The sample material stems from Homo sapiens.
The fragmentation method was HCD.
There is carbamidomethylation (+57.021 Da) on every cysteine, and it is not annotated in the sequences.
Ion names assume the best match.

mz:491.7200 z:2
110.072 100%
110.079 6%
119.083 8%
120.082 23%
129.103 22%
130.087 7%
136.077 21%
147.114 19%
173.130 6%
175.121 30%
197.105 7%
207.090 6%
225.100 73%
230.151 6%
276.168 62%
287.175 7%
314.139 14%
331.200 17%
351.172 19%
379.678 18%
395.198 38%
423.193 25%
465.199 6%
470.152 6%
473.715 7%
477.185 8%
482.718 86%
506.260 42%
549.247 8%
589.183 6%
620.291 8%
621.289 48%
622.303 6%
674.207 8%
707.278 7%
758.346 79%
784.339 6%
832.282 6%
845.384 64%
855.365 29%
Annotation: imm H = 110.072; y1 = 175.121; a2 = 197.105; b2-H2O = 207.090; b2 = 225.100; y2 = 276.168; y6++ = 379.678; y7++ = 423.193; b4 = 477.185; precursor-H2O++ = 482.718; y4 = 506.260; y5 = 621.289; b6 = 707.278; y6 = 758.346; y7 = 845.384
Proposed sequence: HSHDTETR (confidence 90%)
Modified residues: none
Formula: C38H59N15O16
From protein: Guanine nucleotide-exchange factor SEC12 (PREB, Q9HCU5)
Organism: Homo sapiens
Measured neutral mass: 981.425 Da